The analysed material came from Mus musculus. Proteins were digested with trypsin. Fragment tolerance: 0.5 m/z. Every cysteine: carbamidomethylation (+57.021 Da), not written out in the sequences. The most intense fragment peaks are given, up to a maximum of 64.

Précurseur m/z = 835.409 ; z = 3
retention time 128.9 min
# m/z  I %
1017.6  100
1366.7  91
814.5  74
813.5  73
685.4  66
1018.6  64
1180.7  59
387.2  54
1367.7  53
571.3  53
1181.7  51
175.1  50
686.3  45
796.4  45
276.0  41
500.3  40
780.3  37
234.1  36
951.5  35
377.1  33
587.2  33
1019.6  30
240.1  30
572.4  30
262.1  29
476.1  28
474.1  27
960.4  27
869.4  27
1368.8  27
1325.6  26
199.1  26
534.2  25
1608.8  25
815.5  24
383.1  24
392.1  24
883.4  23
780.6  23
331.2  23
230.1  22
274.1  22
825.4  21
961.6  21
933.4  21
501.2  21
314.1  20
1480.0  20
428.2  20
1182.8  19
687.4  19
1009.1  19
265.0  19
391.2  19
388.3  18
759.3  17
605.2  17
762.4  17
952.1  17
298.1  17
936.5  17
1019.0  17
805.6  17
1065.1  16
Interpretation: TN[Deamidated]CDLYEKLGEYGFQNAILVR
Conf.: moderate, 80%
Competing matches: TNCDLYEKLGEYGFQN[Deamidated]AILVR - very weak, 10%
Same sequence; the site is what is uncertain.
Observed mass: 2503.205 Da
What each peak is (first sequence): y(1) (175.1), y(2) (274.1), y(3) (387.2), y(4) (500.3), y(5) (571.3), y(6) (685.4), y(7) (813.5), y(8) (960.4), y(9) (1017.6), y(10) (1180.7), y(12) (1366.7), b(3) (377.1), b(5) (605.2), b(2)-H2O (199.1), b(4)-H2O (474.1), b(5)-H2O (587.2), y(15)++ or a(7) (869.4), y(3) 13C (388.3), y(9) 13C (1018.6), y(10) 13C (1181.7), y(12) 13C (1367.7)